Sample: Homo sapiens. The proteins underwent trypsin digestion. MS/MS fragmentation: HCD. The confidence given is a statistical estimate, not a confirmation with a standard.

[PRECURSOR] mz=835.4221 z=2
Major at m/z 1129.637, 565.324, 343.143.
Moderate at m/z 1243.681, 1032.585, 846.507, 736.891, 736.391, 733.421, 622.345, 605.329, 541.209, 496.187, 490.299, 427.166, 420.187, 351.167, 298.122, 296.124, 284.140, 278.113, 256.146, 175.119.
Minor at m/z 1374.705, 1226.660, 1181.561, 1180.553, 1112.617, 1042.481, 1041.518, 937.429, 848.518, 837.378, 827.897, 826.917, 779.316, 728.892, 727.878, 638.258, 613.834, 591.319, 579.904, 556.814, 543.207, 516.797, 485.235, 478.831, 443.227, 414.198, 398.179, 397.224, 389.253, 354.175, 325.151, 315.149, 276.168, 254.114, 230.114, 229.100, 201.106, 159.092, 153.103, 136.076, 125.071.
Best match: [Gln->pyro-Glu]-QSPMNPWLKDTLTR (99%)
Formula: C74H116N20O22S
Calculated mass: 1668.8294 Da
Share of listed intensity explained: 83%
From protein: Zinc finger protein 785 (ZNF785, A8K8V0)
Precursor neutral mass: 1668.830 Da
Ion assignments: 159.09 -> W immonium, 175.12 -> y1, 201.11 -> PM-CO internal, 229.10 -> PM internal, 256.15 -> PW-CO internal, 276.17 -> y2, 278.11 -> b3-H2O, 284.14 -> PW internal, 296.12 -> b3, 343.14 -> PMN internal, 389.25 -> y3, 397.22 -> PWL internal, 427.17 -> b4, 490.30 -> y4, 516.80 -> y8 2+, 541.21 -> b5, 556.81 -> y9-NH3 2+, 565.32 -> y9 2+, 605.33 -> y5, 613.83 -> y10-NH3 2+, 622.35 -> y10 2+, 638.26 -> b6, 727.88 -> y12-NH3 2+, 733.42 -> y6, 736.39 -> y12 2+, 736.89 -> y12 2+ 13C, 826.92 -> precursor-NH3 2+, 846.51 -> y7, 937.43 -> b8, 1032.59 -> y8, 1112.62 -> y9-NH3, 1129.64 -> y9, 1180.55 -> b10, 1181.56 -> b10 13C, 1226.66 -> y10-NH3, 1243.68 -> y10